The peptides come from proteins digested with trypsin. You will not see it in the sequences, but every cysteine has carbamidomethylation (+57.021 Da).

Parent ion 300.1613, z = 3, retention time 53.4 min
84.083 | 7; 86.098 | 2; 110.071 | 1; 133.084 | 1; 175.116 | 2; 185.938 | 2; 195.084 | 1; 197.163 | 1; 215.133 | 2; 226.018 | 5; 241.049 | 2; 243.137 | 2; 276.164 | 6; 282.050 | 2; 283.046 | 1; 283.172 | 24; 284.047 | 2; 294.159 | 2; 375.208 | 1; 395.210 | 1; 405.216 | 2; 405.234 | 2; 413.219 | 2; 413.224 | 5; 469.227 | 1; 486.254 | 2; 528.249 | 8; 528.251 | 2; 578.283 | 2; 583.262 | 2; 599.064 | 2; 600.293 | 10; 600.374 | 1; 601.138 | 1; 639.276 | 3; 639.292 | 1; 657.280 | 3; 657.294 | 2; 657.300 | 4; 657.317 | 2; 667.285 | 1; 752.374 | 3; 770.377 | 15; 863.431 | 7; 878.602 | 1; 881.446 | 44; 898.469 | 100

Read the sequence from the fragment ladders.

The neutral mass calculated from the precursor m/z 300.1613 and charge 3+ is 897.462 Da.

The y ions, taken from the C-terminus, build up from water plus a proton (19.018):
y1 175.116: +156.098 = R
y2 276.164: +101.048 = T
y3 413.224: +137.060 = H
y4 528.251: +115.027 = D
y5 657.294: +129.043 = E
y6 770.377: +113.083 = L/I
From the final y ion to the full peptide (MH+): 128.09 = K

Answer: the peptide is KLEDHTR, with calculated mass 897.467 Da. The masses do not tell L from I, so that choice is not read from the ladders.

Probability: 99%
Interpreted peaks: y1 = 175.116, y2 = 276.164, y3 = 413.224, y4 = 528.251, y5 = 657.294, y6 = 770.377, b4 = 486.254, y3-H2O = 395.210, b4-NH3 = 469.227, prec-H2O³⁺ = 294.159, prec = 898.469, L/I immonium = 86.098, H immonium = 110.071